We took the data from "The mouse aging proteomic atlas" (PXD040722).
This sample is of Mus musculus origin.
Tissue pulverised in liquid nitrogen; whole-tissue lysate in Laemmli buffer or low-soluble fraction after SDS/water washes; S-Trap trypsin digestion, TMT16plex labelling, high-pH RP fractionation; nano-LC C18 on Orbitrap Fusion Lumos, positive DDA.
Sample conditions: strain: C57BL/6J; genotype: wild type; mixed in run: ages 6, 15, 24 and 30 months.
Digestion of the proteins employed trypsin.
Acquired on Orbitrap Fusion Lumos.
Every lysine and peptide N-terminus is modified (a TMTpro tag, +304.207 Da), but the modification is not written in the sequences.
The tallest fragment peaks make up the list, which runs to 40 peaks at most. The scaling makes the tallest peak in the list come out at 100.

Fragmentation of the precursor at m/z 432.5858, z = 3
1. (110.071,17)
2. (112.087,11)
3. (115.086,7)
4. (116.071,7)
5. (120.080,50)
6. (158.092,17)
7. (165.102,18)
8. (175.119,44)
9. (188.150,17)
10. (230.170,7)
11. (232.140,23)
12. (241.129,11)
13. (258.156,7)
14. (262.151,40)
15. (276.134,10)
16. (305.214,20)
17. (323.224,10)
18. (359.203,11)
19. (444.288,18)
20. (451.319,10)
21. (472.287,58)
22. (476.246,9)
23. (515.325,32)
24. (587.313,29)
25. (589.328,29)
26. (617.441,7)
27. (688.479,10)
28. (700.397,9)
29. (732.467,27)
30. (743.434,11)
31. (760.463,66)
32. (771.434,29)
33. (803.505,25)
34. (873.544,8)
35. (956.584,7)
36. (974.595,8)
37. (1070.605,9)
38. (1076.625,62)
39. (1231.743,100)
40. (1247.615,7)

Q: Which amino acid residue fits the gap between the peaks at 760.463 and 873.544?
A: Observed difference: 113.081. Matching residue: leucine or isoleucine (L/I). Residue mass: 113.084.

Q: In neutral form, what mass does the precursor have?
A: Evaluating 3 × (m/z − 1.00728) gives 1294.736 Da.

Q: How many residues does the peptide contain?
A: 8 amino acid residues.

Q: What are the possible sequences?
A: RALDLTM(ox)R
Certainty: 99%

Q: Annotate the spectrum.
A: 112.09 (immonium R-NH3); 158.09 (y1-NH3); 175.12 (y1); 258.16 (y2-CH4SO); 305.21 (whole tag); 323.22 (b3++); 359.20 (y3-CH4SO); 472.29 (y4-CH4SO); 515.33 (b2-NH3); 587.31 (y5-CH4SO); 617.44 (a3); 700.40 (y6-CH4SO); 732.47 (a4); 743.43 (b4-NH3); 760.46 (b4); 771.43 (y7-CH4SO); 873.54 (b5); 956.58 (b6-H2O); 974.60 (b6)

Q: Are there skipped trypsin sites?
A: Total missed: 1 (after R1).